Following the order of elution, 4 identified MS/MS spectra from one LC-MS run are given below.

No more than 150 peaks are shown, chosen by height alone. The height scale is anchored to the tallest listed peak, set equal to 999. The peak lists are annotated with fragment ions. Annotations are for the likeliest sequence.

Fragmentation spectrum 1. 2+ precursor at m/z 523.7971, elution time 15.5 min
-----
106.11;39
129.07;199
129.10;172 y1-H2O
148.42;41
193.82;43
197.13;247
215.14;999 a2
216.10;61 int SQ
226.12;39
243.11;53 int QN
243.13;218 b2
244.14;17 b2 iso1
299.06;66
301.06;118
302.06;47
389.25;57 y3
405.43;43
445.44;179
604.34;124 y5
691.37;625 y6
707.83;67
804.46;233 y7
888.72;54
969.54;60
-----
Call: EIISSQNKK, 99%
Molecular formula: C44H79N13O16

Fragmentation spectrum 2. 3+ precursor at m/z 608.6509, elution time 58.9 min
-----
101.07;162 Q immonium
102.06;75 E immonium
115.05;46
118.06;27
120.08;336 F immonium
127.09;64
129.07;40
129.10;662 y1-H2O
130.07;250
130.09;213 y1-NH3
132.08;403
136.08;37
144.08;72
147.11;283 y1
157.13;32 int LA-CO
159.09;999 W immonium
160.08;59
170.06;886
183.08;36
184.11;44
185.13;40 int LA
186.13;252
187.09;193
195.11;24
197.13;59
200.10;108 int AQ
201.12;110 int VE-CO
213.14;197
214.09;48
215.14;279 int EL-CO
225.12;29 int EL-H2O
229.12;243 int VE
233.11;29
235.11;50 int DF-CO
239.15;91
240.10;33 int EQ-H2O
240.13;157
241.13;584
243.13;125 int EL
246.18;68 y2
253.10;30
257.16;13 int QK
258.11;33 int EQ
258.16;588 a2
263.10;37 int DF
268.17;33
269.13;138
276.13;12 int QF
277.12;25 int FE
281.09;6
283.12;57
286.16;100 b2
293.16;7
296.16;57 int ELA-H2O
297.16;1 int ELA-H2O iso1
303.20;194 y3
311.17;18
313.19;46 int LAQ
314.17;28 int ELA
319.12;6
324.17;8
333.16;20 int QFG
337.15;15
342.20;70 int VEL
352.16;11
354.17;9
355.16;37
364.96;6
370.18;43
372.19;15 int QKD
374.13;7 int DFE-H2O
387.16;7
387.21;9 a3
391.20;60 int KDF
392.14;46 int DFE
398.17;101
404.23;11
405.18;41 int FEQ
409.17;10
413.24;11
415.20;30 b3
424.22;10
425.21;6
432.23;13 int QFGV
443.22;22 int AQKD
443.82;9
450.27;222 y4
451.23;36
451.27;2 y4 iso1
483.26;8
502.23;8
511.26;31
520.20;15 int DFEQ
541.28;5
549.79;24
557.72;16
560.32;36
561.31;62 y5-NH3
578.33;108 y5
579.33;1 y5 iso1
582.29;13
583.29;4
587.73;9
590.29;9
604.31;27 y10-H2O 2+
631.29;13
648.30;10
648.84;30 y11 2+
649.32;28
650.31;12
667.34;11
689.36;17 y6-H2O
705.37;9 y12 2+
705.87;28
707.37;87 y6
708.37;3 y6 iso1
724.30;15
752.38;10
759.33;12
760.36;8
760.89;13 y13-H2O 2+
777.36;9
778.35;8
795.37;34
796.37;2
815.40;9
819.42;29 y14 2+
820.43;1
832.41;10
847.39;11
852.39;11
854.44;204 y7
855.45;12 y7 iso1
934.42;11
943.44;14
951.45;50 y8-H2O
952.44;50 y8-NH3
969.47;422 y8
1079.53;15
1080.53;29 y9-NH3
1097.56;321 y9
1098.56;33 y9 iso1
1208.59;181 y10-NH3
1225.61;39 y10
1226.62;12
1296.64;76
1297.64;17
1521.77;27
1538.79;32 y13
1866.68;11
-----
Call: WVELAQKDFEQFGVK, 99%
Molecular formula: C86H126N20O24

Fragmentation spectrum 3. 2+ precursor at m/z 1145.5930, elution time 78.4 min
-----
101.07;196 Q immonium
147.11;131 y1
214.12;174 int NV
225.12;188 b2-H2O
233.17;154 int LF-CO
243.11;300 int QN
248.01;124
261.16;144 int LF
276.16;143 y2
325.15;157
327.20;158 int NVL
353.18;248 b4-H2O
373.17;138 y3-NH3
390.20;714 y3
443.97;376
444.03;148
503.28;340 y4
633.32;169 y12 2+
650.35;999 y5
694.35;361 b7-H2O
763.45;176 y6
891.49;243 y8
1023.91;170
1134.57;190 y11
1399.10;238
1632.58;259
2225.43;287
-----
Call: ELGAQNVLISMAGDGALFINEK, 90%
Molecular formula: C100H164N26O33S

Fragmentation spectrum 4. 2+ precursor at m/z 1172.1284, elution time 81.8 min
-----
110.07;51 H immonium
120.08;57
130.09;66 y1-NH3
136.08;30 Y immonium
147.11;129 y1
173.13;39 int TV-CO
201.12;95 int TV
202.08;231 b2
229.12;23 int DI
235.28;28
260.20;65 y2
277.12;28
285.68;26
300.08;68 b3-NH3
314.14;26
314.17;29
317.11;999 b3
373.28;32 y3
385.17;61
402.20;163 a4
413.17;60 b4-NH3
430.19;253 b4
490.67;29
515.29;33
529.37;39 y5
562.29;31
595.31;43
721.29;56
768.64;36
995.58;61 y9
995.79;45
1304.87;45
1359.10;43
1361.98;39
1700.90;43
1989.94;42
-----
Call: SNDIITVEEAYLHSIEGVIIK, 90%
Molecular formula: C105H171N25O35

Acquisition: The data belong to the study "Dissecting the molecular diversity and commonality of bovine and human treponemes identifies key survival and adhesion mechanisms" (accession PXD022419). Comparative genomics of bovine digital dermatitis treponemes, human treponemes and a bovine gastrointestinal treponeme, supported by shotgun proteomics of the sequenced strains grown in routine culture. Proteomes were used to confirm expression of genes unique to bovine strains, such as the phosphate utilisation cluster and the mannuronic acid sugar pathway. Recorded for this sample: material: cell pellet. Protein digestion was performed with trypsin. Source instrument: Q Exactive.